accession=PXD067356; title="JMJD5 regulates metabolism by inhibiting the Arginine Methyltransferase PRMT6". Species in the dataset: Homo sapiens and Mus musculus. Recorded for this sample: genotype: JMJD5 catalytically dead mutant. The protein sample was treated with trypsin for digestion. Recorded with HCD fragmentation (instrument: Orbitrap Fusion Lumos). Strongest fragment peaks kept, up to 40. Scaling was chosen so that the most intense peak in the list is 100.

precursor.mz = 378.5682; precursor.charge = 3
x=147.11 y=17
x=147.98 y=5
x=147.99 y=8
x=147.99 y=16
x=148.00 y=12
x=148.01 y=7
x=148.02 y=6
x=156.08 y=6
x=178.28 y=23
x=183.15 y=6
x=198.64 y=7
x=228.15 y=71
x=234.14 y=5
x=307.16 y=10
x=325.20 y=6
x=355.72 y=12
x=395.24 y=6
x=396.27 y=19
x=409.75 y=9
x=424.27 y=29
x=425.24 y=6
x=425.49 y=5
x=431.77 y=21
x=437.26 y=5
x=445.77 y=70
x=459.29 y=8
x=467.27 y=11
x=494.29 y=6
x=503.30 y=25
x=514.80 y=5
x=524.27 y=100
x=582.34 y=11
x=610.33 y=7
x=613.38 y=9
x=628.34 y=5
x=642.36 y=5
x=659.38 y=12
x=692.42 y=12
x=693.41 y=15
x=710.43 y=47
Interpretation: RAPVPVRGGPK
Estimated confidence: almost certain, 99%
Chemical formula: C50H88N18O12; Calculated mass: 1132.6829 Da; Matched intensity: 48%; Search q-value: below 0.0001; Protein match: Interleukin enhancer-binding factor 3 (ILF3, Q12906); Residues: 603-613; Observed mass: 1132.683 Da
Assignments: y1 (147.11), b2 (228.15), b3 (325.20), y7++ (355.72), a4 (396.27), b4 (424.27), b9-NH3++ (437.26), b9++ (445.77), internal PVRGG (467.27), b10++ (494.29), y6 (613.38), y7-NH3 (693.41), y7 (710.43)